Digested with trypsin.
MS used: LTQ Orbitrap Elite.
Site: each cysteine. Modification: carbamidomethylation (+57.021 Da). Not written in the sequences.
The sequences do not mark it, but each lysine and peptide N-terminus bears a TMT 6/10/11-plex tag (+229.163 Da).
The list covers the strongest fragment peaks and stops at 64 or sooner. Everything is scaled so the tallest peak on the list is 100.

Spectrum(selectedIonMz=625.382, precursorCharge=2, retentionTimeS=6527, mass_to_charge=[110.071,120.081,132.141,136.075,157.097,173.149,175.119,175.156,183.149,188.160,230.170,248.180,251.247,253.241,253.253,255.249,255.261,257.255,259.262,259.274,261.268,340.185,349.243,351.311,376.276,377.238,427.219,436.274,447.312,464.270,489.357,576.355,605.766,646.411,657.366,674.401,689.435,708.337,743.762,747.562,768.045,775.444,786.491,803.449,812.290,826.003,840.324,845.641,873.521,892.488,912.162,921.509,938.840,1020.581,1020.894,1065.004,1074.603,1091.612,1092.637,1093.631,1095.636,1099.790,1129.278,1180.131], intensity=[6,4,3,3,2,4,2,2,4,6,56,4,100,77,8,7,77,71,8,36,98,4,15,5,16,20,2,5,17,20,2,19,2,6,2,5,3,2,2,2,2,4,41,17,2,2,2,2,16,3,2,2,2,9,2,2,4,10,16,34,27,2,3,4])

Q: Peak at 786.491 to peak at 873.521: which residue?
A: The match is serine (S): gap 87.030, residue mass 87.032.

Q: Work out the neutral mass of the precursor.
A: 1248.749 Da. Working: subtract the proton mass 1.00728 from the m/z, then multiply by 2.

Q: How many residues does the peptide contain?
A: Residue count: 7.

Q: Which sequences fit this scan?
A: FSPIEAK - 0.99

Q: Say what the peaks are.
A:
230.170	cleaved tag
786.491	y5
464.270	b2
377.238	b1
576.355	y3
803.449	b5
447.312	y2
873.521	y6
376.276	y1
349.243	a1
646.411	a4
436.274	a2
674.401	b4
340.185	int. PIE
120.081	Imm-F
689.435	y4
427.219	int. SPIE

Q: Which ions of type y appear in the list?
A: y1, y2, y3, y4, y5 and y6.

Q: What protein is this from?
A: MSP domain-containing protein (MGAL_10B081579, A0A8B6GKV7), residues 1277 to 1283.

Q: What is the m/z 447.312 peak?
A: The peak at m/z 447.312 is the ion y2, which here means the last 2 residues (AK), charge 1+.